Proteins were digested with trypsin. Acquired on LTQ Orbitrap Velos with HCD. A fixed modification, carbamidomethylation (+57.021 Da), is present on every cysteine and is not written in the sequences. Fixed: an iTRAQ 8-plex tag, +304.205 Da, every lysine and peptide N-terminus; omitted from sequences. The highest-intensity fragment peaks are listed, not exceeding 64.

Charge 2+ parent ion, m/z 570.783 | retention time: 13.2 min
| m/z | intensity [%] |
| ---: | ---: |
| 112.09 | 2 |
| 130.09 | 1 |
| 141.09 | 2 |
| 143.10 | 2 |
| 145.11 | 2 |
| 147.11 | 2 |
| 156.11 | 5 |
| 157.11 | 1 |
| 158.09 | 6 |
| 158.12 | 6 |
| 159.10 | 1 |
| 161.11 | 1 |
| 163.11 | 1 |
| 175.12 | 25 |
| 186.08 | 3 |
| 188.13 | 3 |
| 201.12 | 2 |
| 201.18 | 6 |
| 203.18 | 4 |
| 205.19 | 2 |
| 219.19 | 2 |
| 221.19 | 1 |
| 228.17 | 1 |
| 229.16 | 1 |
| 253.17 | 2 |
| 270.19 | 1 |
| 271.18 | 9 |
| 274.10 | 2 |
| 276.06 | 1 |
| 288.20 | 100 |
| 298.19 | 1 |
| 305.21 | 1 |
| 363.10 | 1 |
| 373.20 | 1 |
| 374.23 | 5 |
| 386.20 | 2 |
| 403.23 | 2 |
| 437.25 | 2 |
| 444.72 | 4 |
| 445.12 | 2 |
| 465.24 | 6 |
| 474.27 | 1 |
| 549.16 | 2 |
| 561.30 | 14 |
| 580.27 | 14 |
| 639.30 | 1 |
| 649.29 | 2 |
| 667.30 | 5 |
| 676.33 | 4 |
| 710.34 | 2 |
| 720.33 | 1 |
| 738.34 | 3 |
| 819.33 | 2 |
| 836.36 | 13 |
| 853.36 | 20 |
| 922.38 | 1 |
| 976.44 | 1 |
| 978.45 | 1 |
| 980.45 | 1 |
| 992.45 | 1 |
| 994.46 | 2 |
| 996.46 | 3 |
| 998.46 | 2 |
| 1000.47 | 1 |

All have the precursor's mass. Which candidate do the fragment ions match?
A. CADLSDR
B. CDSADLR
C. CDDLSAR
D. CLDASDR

B
Number of matched b and y ions: 3 for A, 11 for B, 5 for C and 3 for D.

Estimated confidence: confident, 99%
Peak annotations: 112.09 [immonium R-NH3], 157.11 [y1-H2O], 158.09 [y1-NH3], 175.12 [y1], 270.19 [y2-H2O], 271.18 [y2-NH3], 274.10 [internal DSA], 288.20 [y2], 305.21 [whole tag], 386.20 [y3-NH3], 403.23 [y3], 437.25 [a1], 465.24 [b1], 474.27 [y4], 561.30 [y5], 580.27 [b2], 639.30 [a3], 649.29 [b3-H2O], 667.30 [b3], 676.33 [y6], 710.34 [a4], 720.33 [b4-H2O], 738.34 [b4], 853.36 [b5]